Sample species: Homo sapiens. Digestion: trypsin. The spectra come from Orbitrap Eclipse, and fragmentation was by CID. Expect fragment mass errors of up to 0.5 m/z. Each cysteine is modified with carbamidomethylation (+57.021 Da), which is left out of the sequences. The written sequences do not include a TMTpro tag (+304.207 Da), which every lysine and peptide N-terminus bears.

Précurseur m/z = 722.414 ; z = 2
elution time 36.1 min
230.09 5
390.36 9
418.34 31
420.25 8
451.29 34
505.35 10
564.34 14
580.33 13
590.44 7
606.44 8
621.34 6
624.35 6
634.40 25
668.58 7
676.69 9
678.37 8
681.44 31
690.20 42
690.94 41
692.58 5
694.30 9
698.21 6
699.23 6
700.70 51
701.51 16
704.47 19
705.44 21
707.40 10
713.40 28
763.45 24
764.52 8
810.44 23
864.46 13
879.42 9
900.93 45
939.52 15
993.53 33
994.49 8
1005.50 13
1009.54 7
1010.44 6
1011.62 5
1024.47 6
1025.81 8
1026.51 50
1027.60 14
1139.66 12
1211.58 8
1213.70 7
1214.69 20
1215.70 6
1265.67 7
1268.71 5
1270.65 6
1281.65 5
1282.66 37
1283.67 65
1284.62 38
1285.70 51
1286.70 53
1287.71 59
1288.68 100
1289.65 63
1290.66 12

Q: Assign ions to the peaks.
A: a1 at 390.36, b1 at 418.34, y1 at 451.29, b2 at 505.35, y2 at 580.33, a3 at 606.44, b3 at 634.40, y3 at 681.44, prec-H2O 2+ at 713.40, b4 at 763.45, b4 isotope at 764.52, y4 at 810.44, b5 at 864.46, y5 at 939.52, b6 at 993.53, b6 isotope at 994.49, y6-NH3 at 1009.54, y6-NH3 isotope at 1010.44, y6 at 1026.51, y6 isotope at 1027.60

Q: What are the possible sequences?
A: {"LSEETEK": 0.99}

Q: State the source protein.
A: TATA-binding protein-associated factor 172 (BTAF1, O14981), residues 1553 to 1559; it is shared, with other genes numbering 1.